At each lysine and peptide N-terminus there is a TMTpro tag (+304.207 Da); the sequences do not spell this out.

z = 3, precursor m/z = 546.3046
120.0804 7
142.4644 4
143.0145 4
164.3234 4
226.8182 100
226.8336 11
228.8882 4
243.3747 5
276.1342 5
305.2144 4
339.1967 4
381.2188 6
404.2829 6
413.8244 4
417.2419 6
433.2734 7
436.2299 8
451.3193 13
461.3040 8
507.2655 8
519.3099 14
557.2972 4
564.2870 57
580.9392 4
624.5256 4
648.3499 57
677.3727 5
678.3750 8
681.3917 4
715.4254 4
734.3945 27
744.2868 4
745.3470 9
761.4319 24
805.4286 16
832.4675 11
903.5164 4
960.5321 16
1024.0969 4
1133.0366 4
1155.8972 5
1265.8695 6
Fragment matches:
  436.2299 y4
  507.2655 y5 +A
  564.2870 y6 +G
  677.3727 y7 +I
  339.1967 y7(2+)
  734.3945 y8 +G
  805.4286 y9 +A
  404.2829 b1 +V
  519.3099 b2 +D
  648.3499 b3 +E
  761.4319 b4 +L
  832.4675 b5 +A
  903.5164 b6 +A
  960.5321 b7 +G
  276.1342 GAF internal
  120.0804 imm. F
  305.2144 tag ion
Candidate peptides:
1. VDELAAGIGAFGGR | high
PTMs: only the fixed ones | Chemical formula: C66[13C]7H118N18[15N]2O22 | Precursor mass error: +0.9 ppm | Bond coverage: 10 of 13 | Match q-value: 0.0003 | Organism: Bdellovibrio bacteriovorus

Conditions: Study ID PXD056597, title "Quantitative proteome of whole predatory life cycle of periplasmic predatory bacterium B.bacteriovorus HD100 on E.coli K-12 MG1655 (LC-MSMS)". The sample analysed here came from Bdellovibrio bacteriovorus HD100. Sample conditions: strain: HD100 and K-12 MG1655; material: cell pellet; genotype: wild type; medium: Ca/HEPES buffer. Digestion protease: trypsin. Data were collected on Orbitrap Fusion Lumos.